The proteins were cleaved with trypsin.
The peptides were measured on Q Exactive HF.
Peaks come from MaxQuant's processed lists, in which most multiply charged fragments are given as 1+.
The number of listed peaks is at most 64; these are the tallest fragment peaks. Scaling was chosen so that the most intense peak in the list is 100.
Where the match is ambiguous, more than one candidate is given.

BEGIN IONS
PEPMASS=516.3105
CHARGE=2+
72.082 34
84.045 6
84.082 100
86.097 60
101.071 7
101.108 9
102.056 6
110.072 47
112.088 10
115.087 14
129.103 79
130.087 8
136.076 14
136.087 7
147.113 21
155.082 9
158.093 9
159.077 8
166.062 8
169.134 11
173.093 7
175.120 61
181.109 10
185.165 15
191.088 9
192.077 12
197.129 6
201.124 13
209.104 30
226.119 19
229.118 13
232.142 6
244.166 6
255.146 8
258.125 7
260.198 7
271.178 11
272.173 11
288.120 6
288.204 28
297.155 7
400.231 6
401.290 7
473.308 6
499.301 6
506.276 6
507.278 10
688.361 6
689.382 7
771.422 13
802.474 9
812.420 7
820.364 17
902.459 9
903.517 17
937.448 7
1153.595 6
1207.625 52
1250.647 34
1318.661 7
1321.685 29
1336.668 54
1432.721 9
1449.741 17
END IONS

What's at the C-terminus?
K (lysine).

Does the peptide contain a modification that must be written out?
None to report.

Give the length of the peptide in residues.
Length: 9 residues.

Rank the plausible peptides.
  KTLTDLNVK (firm, 99%)

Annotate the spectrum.
72.082 -> immonium V, 84.082 -> immonium K-17, 86.097 -> immonium L/I, 101.108 -> a_1, 129.103 -> y_1-18, 130.087 -> y_1-17, 147.113 -> y_1, 473.308 -> y_4, 689.382 -> y_6, 802.474 -> y_7, 903.517 -> y_8

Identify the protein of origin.
Undecaprenyl-diphosphatase (uppP, A0ABY3ZGV5), residues 153 to 161.

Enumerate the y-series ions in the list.
y1, y4, y6, y7 and y8.